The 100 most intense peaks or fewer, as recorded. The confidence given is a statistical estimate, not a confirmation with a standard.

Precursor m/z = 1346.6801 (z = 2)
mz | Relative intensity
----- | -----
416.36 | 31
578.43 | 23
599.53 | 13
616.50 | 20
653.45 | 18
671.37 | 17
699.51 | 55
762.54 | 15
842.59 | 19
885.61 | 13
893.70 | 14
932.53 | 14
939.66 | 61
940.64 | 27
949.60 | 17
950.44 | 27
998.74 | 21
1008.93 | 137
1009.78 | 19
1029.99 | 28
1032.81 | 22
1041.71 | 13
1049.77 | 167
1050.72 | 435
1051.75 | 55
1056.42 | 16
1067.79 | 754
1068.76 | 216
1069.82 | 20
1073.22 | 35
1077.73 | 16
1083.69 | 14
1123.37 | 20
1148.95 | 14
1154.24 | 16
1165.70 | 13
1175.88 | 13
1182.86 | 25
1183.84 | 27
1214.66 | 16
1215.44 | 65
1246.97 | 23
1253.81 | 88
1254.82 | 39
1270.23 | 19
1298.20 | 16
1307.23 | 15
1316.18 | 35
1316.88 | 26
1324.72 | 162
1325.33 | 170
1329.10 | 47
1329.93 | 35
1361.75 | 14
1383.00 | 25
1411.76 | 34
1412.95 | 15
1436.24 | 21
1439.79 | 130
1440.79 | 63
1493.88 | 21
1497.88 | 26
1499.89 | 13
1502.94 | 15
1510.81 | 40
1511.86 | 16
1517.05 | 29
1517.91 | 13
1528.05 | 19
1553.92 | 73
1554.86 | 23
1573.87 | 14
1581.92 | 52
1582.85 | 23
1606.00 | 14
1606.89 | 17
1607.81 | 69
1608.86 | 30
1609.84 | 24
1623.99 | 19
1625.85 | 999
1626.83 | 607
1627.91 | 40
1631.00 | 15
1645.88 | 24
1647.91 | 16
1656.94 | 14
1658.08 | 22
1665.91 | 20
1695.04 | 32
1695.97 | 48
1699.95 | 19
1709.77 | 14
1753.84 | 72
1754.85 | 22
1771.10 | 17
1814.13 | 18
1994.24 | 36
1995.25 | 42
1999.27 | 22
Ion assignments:
416.36 → y3
699.51 → b5
842.59 → y7
939.66 → y8
940.64 → y8 isotope
1049.77 → y9-H2O
1050.72 → y9-NH3
1051.75 → y9-NH3 isotope
1067.79 → y9
1068.76 → y9 isotope
1073.22 → y18 2+
1253.81 → y11
1254.82 → y11 isotope
1411.76 → a11
1439.79 → b11
1440.79 → b11 isotope
1607.81 → b13-H2O
1625.85 → b13
1626.83 → b13 isotope
1695.04 → y15
1753.84 → b14
1754.85 → b14 isotope
1994.24 → y17
1995.25 → y17 isotope
Leading candidate: YTPWEWIAIQEADQPLIAEQIR + a sodium ion in place of a proton (+21.982 Da) (site open)
P(correct): 90%
Protein: Uncharacterized protein (30M24.380, Q586P5)

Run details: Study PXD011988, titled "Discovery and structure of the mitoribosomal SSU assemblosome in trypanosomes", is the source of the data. Taxon: Trypanosoma brucei brucei TREU927. Recorded for this sample: strain: TREU927; material: affinity-purified mitoribosomal small subunit assembly intermediate. The enzyme used for digestion was trypsin. The instrument used was LTQ Orbitrap Elite. The fragment scans are low resolution (about ±0.5 m/z).